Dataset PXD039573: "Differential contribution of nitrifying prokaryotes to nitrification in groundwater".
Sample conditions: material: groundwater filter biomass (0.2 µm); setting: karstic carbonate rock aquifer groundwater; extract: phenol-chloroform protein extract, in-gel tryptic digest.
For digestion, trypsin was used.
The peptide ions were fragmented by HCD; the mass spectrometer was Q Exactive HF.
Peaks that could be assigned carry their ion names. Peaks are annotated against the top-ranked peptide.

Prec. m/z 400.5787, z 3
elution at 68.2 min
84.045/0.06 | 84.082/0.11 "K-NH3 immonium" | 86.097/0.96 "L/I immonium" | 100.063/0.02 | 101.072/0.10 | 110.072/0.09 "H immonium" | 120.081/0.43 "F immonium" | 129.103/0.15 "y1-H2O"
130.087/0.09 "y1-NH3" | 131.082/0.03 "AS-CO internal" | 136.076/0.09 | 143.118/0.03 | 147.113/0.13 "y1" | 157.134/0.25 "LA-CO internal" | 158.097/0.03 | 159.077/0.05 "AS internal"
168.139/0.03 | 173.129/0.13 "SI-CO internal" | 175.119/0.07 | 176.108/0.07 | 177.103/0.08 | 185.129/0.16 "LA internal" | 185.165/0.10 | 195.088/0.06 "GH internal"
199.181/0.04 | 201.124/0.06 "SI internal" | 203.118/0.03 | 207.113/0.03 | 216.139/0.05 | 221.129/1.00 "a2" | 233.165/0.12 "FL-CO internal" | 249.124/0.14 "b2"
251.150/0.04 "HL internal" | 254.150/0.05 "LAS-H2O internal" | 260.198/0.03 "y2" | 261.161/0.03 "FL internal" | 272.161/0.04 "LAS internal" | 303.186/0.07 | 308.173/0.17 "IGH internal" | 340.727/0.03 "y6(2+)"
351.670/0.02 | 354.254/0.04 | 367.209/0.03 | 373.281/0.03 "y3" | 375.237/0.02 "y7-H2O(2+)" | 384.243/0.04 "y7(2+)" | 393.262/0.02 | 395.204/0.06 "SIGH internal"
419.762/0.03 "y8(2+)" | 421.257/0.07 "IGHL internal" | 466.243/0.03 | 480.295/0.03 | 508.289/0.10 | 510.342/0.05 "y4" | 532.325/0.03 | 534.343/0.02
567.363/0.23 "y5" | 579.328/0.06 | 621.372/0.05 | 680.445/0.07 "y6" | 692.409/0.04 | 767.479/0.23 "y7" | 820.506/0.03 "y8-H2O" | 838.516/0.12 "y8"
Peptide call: TFLASIGHLLK (99%)
Mods: none; Formula: C57H94N14O14; Calculated monoisotopic mass: 1198.7074 Da; Mass error: +5.7 ppm; Matched intensity: 80%; Bonds covered: 9 of 10; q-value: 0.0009; Observed mass: 1198.714 Da